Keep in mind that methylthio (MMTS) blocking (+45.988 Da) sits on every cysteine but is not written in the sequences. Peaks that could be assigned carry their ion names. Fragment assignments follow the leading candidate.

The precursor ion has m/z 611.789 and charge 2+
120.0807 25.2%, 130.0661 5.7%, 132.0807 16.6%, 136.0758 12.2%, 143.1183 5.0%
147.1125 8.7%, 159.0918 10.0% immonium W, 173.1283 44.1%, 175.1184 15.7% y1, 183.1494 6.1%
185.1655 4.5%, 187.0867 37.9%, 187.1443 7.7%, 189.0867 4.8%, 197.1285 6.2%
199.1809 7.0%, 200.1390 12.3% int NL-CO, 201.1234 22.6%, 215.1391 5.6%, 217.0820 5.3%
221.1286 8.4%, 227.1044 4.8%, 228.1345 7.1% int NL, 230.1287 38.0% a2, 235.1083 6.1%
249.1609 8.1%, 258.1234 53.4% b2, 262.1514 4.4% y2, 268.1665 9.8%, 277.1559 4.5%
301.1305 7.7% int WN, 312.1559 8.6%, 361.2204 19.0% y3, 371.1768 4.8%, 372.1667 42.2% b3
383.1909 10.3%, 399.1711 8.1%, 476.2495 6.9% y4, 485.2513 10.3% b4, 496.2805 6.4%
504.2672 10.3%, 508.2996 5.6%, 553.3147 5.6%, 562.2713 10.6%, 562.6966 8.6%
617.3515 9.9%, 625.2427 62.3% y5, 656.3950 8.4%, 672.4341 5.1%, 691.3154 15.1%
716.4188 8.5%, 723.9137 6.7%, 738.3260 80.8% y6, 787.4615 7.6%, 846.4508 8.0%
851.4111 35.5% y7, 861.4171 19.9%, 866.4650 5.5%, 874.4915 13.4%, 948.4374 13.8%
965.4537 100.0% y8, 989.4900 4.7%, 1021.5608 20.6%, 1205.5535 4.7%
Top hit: AWNLICDVSR
How sure: 99%
Close rivals: none
PTMs: only the fixed ones; Formula: C52H83N15O15S2; Backbone bonds with an ion: 8 of 9; Protein: Arginine--tRNA ligase, cytoplasmic (Rars1, P40329); Residues: 307-316; Protein's organism: Rattus norvegicus
Probably mixed in: SIFSAVLDELK (2+, m/z 611.34): 147.1125 = y1 | 201.1234 = b2 | 504.2672 = y4 | 617.3515 = y5 | 716.4188 = y6 | 874.4915 = y8 | 1021.5608 = y9

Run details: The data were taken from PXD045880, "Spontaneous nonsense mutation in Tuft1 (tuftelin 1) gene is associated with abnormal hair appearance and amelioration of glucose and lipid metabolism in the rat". Organism of origin: Rattus norvegicus. Liver powder solubilised in 1% SDS, reduced with TCEP, alkylated with MMTS, SP4 cleanup, Lys-C/trypsin digestion, C18 desalting; 50 cm C18 nanoLC, 120 min gradient, Orbitrap Exploris 480 DDA with FAIMS (-40/-60 V). Proteins were digested with trypsin. The mass spectrometer used was Orbitrap Exploris 480, with HCD as the fragmentation method.